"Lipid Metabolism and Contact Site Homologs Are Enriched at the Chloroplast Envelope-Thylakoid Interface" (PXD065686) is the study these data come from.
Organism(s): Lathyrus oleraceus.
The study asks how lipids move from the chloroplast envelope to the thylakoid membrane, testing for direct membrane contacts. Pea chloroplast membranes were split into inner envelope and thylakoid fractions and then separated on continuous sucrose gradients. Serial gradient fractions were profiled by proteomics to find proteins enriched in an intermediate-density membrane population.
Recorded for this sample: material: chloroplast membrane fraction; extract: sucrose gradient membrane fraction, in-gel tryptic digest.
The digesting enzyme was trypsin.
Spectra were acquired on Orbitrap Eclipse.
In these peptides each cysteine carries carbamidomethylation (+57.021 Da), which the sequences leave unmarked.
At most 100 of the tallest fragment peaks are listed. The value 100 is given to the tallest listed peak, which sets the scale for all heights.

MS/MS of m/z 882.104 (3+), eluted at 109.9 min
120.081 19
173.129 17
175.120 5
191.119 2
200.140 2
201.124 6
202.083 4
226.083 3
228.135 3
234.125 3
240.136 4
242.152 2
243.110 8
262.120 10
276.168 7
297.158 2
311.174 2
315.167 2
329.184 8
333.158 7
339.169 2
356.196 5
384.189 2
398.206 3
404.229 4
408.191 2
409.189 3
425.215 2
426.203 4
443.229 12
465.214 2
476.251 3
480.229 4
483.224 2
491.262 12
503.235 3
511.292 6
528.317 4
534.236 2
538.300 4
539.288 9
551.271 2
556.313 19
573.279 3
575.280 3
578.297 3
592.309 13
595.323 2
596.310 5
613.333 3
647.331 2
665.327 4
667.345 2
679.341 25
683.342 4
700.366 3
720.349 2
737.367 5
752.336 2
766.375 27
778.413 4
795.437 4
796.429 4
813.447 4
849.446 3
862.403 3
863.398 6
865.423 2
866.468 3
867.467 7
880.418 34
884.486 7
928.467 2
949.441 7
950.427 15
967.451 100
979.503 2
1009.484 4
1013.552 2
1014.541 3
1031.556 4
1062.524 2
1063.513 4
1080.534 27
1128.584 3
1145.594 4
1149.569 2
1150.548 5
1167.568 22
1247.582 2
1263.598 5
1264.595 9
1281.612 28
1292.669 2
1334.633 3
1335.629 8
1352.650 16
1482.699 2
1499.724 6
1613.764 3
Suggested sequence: SLQNLGSLAFNFANSLSNSSTSQTR, firm
PTMs: none; Formula: C111H178N34O41; Explained intensity: 87%; Backbone bonds with an ion: 23 of 24; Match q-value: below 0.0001; Protein match: Thioredoxin domain-containing protein (KIW84_063695, A0A9D4W8A5); Location: 71-95; Organism: Pisum sativum; Stretches of unproven order: S1-L2
Ion assignments:
Imm-F 120.081
a2+ 173.129
y1+ 175.120
int(NL-CO) 200.140
b2+ 201.124
int(NS) 202.083
int(NL) 228.135
int(FN-CO) 234.125
int(LQ) 242.152
int(QN) 243.110
int(FN) 262.120
y2+ 276.168
int(NSL-H2O) 297.158
b3-H2O+ 311.174
int(NSL) 315.167
b3+ 329.184
int(AFN) 333.158
int(LQN) 356.196
y3+ 404.229
int(FNF) 409.189
b4-H2O+ 425.215
b4-NH3+ 426.203
b4+ 443.229
int(AFNF) 480.229
y4+ 491.262
a5+ 528.317
b5-H2O+ 538.300
b5-NH3+ 539.288
b5+ 556.313
y5-NH3+ 575.280
y5+ 592.309
b6-H2O+ 595.323
b6-NH3+ 596.310
b6+ 613.333
y6+ 679.341
b7-NH3+ 683.342
b7+ 700.366
y7+ 766.375
b8-H2O+ 795.437
b8-NH3+ 796.429
b8+ 813.447
y8-H2O+ 862.403
y8-NH3+ 863.398
b9-NH3+ 867.467
y8+ 880.418
b9+ 884.486
y9-H2O+ 949.441
y9-NH3+ 950.427
y9+ 967.451
b10-H2O+ 1013.552
b10-NH3+ 1014.541
b10+ 1031.556
y10-H2O+ 1062.524
y10-NH3+ 1063.513
y10+ 1080.534
b11-NH3+ 1128.584
b11+ 1145.594
y11-NH3+ 1150.548
y11+ 1167.568
y12-H2O+ 1263.598
y12-NH3+ 1264.595
y12+ 1281.612
b12+ 1292.669
y13-H2O+ 1334.633
y13-NH3+ 1335.629
y13+ 1352.650
y14-NH3+ 1482.699
y14+ 1499.724
y15+ 1613.764